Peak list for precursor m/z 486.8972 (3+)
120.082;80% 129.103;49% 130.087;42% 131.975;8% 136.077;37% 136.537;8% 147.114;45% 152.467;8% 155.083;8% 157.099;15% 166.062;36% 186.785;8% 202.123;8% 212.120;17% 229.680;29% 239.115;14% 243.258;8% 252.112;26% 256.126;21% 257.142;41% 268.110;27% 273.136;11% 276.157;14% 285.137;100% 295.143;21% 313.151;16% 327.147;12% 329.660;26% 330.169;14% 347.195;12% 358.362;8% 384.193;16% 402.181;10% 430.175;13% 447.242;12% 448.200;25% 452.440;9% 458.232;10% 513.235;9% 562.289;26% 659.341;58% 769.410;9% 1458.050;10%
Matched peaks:
- 147.114: y_1
- 276.157: y_2
- 347.195: y_3
- 562.289: y_5
- 659.341: y_6
- 285.137: b_2
- 448.200: b_3
- 129.103: y_1-H2O
- 130.087: y_1-NH3
- 458.232: y_4-NH3
- 273.136: y_5-NH3 2+
- 257.142: a_2
- 239.115: internal TH
- 252.112: internal HN
- 295.143: internal PSQ-H2O
- 313.151: internal PSQ
- 384.193: internal PSQA
- 402.181: internal HYT
- 513.235: internal PSQAE
- 120.082: immonium F
- 136.077: immonium Y
Peptide call: FHYTHNPSQAEK 99%
Mods: none; Elemental formula: C65H91N19O20; Mass error: +0.7 ppm; Explained intensity: 68%; Backbone bonds with an ion: 7 of 11; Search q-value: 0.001; Organism: Homo sapiens; Measured neutral mass: 1457.670 Da; Termini: one end was not made by the enzyme

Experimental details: The biological source of the sample is Homo sapiens. Sample details: strain: Jurkat clone E6-1; material: cells; medium: RPMI-1640 with 10% FBS. The proteins had been digested by trypsin. MS/MS acquired on Q Exactive. Fragments with a clear isotope pattern were recalculated as singly charged ions.